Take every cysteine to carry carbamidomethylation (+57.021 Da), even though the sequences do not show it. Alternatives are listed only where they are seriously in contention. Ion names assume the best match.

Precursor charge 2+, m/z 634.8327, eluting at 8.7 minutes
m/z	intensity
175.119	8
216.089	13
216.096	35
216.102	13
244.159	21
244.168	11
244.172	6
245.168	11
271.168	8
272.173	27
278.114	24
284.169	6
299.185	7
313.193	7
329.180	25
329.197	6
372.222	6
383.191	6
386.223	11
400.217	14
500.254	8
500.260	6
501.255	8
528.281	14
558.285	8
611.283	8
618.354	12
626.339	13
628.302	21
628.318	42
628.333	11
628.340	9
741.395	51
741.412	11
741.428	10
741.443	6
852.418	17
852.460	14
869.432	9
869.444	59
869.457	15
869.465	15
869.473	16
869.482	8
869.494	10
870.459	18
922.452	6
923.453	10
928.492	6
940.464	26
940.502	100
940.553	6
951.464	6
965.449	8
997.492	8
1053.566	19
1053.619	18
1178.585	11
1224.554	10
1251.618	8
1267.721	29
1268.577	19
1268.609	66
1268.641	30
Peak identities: 175.119 -> y1 +R; 272.173 -> y2 +P; 500.260 -> y4 +NN; 628.318 -> y5 +Q; 741.395 -> y6 +L; 869.457 -> y7 +Q; 940.502 -> y8 +A; 1053.566 -> y9 +L; 216.096 -> b2 +TN; 329.180 -> b3 +L; 400.217 -> b4 +A; 528.281 -> b5 +Q; 997.492 -> b9; 611.283 -> y5-NH3; 852.418 -> y7-NH3; 923.453 -> y8-NH3; 383.191 -> b4-NH3; 372.222 -> a4
Hits:
1) TNLAQLQNNPR | highly likely
Calculated mass: 1267.6633 Da; Precursor error: -9.8 ppm; Intensity explained: 38%

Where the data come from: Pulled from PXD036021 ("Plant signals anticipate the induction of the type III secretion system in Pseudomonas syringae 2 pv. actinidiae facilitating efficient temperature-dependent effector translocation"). Origin (species): Pseudomonas syringae. The peptides come from proteins digested with trypsin. The instrument was TripleTOF 5600.